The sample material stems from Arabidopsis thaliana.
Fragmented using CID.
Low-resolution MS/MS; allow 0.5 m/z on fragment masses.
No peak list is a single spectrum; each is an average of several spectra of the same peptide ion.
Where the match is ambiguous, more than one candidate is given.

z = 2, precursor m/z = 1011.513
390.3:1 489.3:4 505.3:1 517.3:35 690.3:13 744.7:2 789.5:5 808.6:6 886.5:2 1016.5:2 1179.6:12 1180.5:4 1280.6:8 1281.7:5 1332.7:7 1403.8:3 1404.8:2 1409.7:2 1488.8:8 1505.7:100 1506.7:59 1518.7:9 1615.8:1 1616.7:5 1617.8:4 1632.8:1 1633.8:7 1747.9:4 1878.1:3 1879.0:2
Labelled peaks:
390.3: y4
690.3: y7 +ADN
789.5: y8 +V
1016.5: y10 +LN
1179.6: y11 +Y
1280.6: y12 +T
1505.7: y14 +PQ
1633.8: y15 +Q
517.3: b3 +(+144.10)-MIQ
1332.7: b10
1403.8: b11 +A
1518.7: b12 +D
1632.8: b13 +N
886.5: y9-NH3
1488.8: y14-NH3
1616.7: y15-NH3
808.6: y15-H2O 2+
489.3: a3
1180.5: y11 M+1
1281.7: y12 M+1
1404.8: b11 M+1
1506.7: y14 M+1
1617.8: y15-NH3 M+1
Top candidate: (+144.10)-MIQPQTYLNVADNSGAR
Est. probability: 99%
Modifications: an iTRAQ 4-plex tag on the N-terminus
Elemental formula: C83[13C]3H140N25[15N]O28S
Monoisotopic mass: 2021.0122 Da
Backbone bonds with an ion: 10 of 16
Protein match: Large ribosomal subunit protein uL14c (rpl14, P56792)
Protein's organism: Arabidopsis thaliana